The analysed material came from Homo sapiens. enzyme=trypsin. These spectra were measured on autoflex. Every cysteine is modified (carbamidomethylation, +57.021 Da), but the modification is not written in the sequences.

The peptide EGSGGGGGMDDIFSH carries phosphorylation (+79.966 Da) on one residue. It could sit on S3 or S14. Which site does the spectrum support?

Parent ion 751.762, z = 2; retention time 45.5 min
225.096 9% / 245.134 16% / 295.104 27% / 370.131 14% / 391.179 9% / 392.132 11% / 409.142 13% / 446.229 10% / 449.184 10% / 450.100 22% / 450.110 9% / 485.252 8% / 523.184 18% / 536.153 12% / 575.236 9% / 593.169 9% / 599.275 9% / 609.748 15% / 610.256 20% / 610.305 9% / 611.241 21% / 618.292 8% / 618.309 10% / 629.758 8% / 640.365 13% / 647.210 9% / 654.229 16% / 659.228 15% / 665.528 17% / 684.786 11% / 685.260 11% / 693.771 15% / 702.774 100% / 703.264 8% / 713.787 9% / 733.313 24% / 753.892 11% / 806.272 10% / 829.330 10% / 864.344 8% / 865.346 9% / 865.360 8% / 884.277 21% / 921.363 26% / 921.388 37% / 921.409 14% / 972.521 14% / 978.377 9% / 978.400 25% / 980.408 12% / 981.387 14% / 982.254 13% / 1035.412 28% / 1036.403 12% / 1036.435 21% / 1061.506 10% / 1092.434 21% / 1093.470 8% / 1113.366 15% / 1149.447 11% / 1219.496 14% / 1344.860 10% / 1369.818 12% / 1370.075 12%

Take y8 at 921.388, y9 at 978.400 and y10 at 1035.412: this evidence fits S3 and not S14. Modified at S3: EGS[+79.9663]GGGGGMDDIFSH.

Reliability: 99%
Peaks accounted for:
  618.292 y5
  733.313 y6
  864.344 y7
  921.388 y8
  978.400 y9
  1035.412 y10
  1092.434 y11
  1149.447 y12
  575.236 y12^2
  1113.366 b12
  225.096 y2-18
  485.252 y4-18
  609.748 y13-98^2
  370.131 b5-98
  450.100 b5-18
  982.254 b11-18
  702.774 prec-98^2